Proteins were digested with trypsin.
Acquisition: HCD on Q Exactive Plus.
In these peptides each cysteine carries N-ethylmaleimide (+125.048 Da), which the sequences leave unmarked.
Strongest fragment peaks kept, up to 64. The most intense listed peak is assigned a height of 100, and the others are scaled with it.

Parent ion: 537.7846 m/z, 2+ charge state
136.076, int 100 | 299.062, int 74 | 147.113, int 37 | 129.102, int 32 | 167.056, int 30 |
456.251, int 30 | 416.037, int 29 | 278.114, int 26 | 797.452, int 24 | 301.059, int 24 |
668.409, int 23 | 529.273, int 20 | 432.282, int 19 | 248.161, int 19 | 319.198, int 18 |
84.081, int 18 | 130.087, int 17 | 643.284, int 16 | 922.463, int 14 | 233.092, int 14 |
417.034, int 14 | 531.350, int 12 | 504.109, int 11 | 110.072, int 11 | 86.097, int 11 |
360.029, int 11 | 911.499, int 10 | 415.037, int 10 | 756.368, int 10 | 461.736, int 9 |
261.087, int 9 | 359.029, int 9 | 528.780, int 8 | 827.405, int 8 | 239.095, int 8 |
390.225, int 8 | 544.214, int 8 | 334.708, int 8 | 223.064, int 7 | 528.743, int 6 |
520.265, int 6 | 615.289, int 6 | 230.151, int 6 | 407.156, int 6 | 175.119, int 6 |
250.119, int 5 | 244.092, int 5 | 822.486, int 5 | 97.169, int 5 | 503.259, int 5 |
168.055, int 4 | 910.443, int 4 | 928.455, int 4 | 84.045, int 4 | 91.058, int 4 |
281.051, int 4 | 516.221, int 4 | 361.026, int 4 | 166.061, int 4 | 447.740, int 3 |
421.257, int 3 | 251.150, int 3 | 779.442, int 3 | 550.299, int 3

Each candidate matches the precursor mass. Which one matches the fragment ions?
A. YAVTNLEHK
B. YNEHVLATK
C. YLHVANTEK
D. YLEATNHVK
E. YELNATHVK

B

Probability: 99%
Labelled peaks: immonium Y (136.076), y1 (147.113), y1-H2O (129.102), y8²⁺ (456.251), b2 (278.114), y7 (797.452), y6 (668.409), parent-NH3²⁺ (529.273), y4 (432.282), y2 (248.161), y3 (319.198), immonium K-NH3 (84.081), y1-NH3 (130.087), b5 (643.284), y5 (531.350), immonium H (110.072), immonium L/I (86.097), y8 (911.499), b6 (756.368), b2-NH3 (261.087), parent-H2O²⁺ (528.780), b7 (827.405), y7-H2O²⁺ (390.225), b4 (544.214), y6²⁺ (334.708), a5 (615.289), y2-H2O (230.151), b3 (407.156), a2 (250.119), int NE (244.092), b8-H2O (910.443), b8 (928.455), immonium E-H2O (84.045), a4 (516.221), y8-NH3²⁺ (447.740), int HVLA (421.257), y7-H2O (779.442)